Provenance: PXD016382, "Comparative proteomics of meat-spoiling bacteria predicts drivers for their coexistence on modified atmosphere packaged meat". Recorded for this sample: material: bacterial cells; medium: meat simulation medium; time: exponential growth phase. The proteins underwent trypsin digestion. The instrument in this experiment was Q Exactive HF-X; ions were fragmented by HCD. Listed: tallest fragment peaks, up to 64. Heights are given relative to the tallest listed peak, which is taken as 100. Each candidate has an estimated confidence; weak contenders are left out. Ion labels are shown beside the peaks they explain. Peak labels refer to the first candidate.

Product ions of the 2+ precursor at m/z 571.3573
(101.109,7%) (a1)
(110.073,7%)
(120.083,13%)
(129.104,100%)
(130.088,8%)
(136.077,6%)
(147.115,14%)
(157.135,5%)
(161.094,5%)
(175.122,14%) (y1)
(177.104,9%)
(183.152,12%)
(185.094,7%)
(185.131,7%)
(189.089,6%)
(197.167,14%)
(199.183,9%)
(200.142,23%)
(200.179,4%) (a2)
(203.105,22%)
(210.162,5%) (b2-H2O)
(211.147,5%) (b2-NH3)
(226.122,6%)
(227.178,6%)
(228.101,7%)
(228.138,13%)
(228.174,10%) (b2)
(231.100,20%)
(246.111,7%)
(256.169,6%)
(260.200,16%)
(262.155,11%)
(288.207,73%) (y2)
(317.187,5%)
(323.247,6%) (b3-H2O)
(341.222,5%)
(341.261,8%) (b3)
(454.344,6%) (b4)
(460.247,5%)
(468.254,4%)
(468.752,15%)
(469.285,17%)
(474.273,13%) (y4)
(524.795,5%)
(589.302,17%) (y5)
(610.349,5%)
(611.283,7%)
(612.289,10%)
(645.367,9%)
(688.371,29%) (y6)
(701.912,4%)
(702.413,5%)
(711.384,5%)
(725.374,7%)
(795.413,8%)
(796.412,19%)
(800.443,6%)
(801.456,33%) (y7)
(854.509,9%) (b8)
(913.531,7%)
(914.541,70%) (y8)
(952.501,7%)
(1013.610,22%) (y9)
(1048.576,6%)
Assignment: KVLLVDADLR
Certainty: high
Mods: none | Error: +11.7 ppm | Intensity explained: 39% | Bond coverage: 8 of 9